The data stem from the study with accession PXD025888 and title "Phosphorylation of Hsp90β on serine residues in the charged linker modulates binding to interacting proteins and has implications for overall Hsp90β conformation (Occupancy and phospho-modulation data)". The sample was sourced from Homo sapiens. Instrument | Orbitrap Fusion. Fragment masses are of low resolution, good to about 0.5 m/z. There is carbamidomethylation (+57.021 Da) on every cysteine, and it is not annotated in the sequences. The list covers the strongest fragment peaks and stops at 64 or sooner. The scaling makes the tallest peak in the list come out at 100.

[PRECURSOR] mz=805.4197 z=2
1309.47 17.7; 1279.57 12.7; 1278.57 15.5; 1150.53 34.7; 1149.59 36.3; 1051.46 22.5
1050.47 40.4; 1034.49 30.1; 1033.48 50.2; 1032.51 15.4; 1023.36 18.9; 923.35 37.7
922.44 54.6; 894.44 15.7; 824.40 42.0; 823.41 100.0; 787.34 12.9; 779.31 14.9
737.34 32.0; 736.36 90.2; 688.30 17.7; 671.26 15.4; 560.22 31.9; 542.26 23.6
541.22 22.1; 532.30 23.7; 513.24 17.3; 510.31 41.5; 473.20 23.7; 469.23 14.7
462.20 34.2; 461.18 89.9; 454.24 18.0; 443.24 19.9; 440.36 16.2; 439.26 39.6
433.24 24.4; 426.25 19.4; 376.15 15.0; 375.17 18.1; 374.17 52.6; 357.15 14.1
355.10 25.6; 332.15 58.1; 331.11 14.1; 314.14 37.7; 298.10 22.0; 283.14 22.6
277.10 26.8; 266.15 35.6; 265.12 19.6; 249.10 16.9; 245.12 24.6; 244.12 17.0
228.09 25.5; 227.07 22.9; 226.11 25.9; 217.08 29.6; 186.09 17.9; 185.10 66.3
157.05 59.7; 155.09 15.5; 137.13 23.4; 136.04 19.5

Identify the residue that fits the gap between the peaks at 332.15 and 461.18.
A residue mass of 129.04, that of glutamate (E), matches the observed gap of 129.03.

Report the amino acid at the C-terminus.
K = lysine.

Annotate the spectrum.
823.41 → y8
736.36 → y7
461.18 → b4
185.10 → b2
157.05 → a2
332.15 → b3
922.44 → y9
824.40 → y8 M+1
510.31 → y5
1050.47 → y10
439.26 → y4
923.35 → y9 M+1
314.14 → b3-H2O
1149.59 → y11
266.15 → y2-NH3
462.20 → b4 M+1
737.34 → y7 M+1
560.22 → b5
433.24 → a4
532.30 → a5
542.26 → b5-H2O
137.13 → y1-H2O
283.14 → y2
1051.46 → y10 M+1
443.24 → b4-H2O
265.12 → y2-H2O
688.30 → b6
440.36 → y4 M+1
1278.57 → y12
155.09 → y1
1032.51 → y10-H2O
671.26 → b6-NH3
787.34 → b7
1279.57 → y12 M+1

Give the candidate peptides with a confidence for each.
SPFEVQVSPEAGVQK[Label:13C(6)15N(2)] - 99%

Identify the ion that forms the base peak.
It is y8 at m/z 823.41: the last 8 residues (SPEAGVQK), charge 1+.

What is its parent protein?
Filamin-C (FLNC, Q14315), residues 559 to 573.

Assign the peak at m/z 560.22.
The signal at m/z 560.22 is annotated b5: the first 5 residues (SPFEV), charge 1+.